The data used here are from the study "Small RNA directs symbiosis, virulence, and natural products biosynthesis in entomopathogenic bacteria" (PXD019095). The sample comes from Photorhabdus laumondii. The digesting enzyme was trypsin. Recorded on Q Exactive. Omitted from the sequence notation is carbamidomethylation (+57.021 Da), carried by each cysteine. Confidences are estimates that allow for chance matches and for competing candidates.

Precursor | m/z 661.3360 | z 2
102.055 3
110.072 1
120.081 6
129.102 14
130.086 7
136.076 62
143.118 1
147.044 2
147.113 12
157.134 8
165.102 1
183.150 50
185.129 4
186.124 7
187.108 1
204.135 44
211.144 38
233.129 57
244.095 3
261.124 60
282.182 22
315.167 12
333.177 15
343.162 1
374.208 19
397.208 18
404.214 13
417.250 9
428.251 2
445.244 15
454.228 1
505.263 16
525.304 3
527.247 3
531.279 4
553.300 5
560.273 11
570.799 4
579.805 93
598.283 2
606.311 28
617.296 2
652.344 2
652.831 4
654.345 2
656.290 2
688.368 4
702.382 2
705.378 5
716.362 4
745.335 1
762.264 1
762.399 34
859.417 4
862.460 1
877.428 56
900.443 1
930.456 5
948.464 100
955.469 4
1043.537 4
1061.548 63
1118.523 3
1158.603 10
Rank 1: YPLADGVTTAEGK - 0.99
Modified residues: none | Elemental formula: C58H92N14O21 | Share of listed intensity explained: 96% | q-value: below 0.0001 | Taxon: Photorhabdus laumondii | Observed mass: 1320.657 Da | Order not fixed by the main ion series: none
Peak assignments: Imm-E (102.055), y1-H2O (129.102), y1-NH3 (130.086), Imm-Y (136.076), y1 (147.113), int. LA-CO (157.134), int. PL-CO (183.150), int. LA (185.129), y2-H2O (186.124), y2-NH3 (187.108), y2 (204.135), int. PL (211.144), a2 (233.129), int. ADG (244.095), b2 (261.124), int. PLA (282.182), y3-H2O (315.167), y3 (333.177), int. ADGV (343.162), b3 (374.208), int. PLAD (397.208), y4 (404.214), a4 (417.250), b4 (445.244), int. PLADG (454.228), y5 (505.263), y11 2+ (531.279), int. PLADGV (553.300), b5 (560.273), y12-H2O 2+ (570.799), y12 2+ (579.805), y6 (606.311), b6 (617.296), a7 (688.368), y7 (705.378), b7 (716.362), y8 (762.399), y9-H2O (859.417), y9 (877.428), b9-H2O (900.443), y10-H2O (930.456), y10 (948.464), y11-H2O (1043.537), y11 (1061.548), y12 (1158.603)